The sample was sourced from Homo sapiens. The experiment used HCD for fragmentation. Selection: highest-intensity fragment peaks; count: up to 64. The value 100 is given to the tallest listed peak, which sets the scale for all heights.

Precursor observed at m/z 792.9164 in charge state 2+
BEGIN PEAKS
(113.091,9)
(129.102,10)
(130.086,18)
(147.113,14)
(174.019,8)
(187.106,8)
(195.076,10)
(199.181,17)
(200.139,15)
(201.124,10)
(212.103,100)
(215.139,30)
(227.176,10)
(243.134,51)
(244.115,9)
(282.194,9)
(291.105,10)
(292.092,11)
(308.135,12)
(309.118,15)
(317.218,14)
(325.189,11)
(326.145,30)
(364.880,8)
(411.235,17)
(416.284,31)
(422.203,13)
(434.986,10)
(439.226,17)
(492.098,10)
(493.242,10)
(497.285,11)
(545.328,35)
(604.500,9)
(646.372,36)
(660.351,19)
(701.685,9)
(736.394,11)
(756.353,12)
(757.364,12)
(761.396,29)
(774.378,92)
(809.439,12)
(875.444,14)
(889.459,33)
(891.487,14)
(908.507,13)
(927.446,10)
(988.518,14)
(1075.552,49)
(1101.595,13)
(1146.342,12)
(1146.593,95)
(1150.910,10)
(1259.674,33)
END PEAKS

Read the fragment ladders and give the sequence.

From precursor m/z 792.9164 and charge 2+, the neutral mass comes to 1583.818 Da.

y series read C-terminus first; origin at water plus a proton (19.018):
y1 147.113: +128.095 = K
y3 317.218: +170.105 = a gap, perhaps A + V, or G + L/I
y4 416.284: +99.066 = V
y5 545.328: +129.044 = E
y6 660.351: +115.023 = a gap consistent with D
y7 761.396: +101.045 = T
y8 889.459: +128.063 = Q
y9 988.518: +99.059 = V
y10 1075.552: +87.034 = S
y11 1146.593: +71.041 = A
y12 1259.674: +113.081 = L/I
Gap between the last y ion and the whole peptide (MH+): 325.15 = residues left unassigned

b ions, from the N-terminus, starting at a proton (1.007):
b2 212.103: +211.096 = a gap, perhaps N + P
b3 326.145: +114.042 = N
b4 439.226: +113.081 = L/I

Partial sequence: [211.096 Da]NLASVQT[115.023 Da]EV[170.105 Da]K. Any L could be I.

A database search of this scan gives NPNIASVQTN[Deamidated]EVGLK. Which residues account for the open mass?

The gap of 211.096 is NP, calculated 211.096.
The gap of 115.023 is N[Deamidated], calculated 115.027.
The gap of 170.105 is GL, calculated 170.106.
The peptide's calculated mass is 1583.816 Da.

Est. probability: 99%
Annotation: 212.10 b2, 1146.59 y11, 1075.55 y10, 545.33 y5, 889.46 y8, 1259.67 y12, 416.28 y4, 326.15 b3, 761.40 y7, 660.35 y6, 130.09 y1-NH3, 439.23 b4, 411.24 a4, 309.12 b3-NH3, 317.22 y3, 988.52 y9, 147.11 y1, 422.20 b4-NH3, 308.14 b3-H2O, 493.24 b5-NH3, 195.08 b2-NH3, 129.10 y1-H2O, 187.11 SV internal